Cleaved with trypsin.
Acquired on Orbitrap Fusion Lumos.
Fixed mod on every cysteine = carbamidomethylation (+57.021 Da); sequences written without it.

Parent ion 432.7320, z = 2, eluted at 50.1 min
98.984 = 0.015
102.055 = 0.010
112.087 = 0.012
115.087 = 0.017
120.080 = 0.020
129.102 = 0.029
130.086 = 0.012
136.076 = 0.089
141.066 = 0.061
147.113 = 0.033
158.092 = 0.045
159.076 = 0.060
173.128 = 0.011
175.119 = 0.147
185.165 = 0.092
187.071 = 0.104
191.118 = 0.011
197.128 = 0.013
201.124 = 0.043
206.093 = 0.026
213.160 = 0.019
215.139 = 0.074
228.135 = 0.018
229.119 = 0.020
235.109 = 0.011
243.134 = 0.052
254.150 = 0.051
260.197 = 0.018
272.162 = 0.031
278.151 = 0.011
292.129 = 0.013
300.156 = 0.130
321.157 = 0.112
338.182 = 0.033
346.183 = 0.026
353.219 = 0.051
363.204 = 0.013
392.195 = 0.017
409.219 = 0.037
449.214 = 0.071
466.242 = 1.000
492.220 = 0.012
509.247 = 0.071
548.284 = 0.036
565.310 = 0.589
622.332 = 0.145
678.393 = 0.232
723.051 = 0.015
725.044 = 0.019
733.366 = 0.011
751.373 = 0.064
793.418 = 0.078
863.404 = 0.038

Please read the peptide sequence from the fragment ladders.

Precursor record: m/z 432.7320 | charge 2+ | neutral mass 863.449 Da.

y series from the C-terminal end, starting value H2O + H+ (19.018):
y1 175.119: +156.101 = R
y2 338.182: +163.063 = Y
y3 409.219: +71.037 = A
y4 466.242: +57.023 = G
y5 565.310: +99.068 = V
y6 678.393: +113.083 = L/I
y7 793.418: +115.025 = D
The whole peptide (MH+) lies 71.04 above the last y ion, matching A

b series read N-terminus first; origin at a proton (1.007):
b(n) 187.071: +186.064 = a gap (could be W, or A + D, or E + G, in either order)
b(n) 300.156: +113.085 = L/I

This spectrum was matched to ADLVGAYR, which has a computed mass of 863.450 Da. The masses do not tell L from I, so that choice is not read from the ladders.

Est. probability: 99%
Assigned peaks: 175.119 (y1); 338.182 (y2); 409.219 (y3); 466.242 (y4); 565.310 (y5); 678.393 (y6); 793.418 (y7); 187.071 (b2); 300.156 (b3); 158.092 (y1-17); 321.157 (y2-17); 392.195 (y3-17); 449.214 (y4-17); 548.284 (y5-17); 159.076 (a2); 272.162 (a3); 185.165 (internal-LV-28); 201.124 (internal-DL-28); 213.160 (internal-LV); 228.135 (internal-VGA); 229.119 (internal-DL); 235.109 (internal-AY); 292.129 (internal-GAY); 112.087 (Imm-R-17); 136.076 (Imm-Y)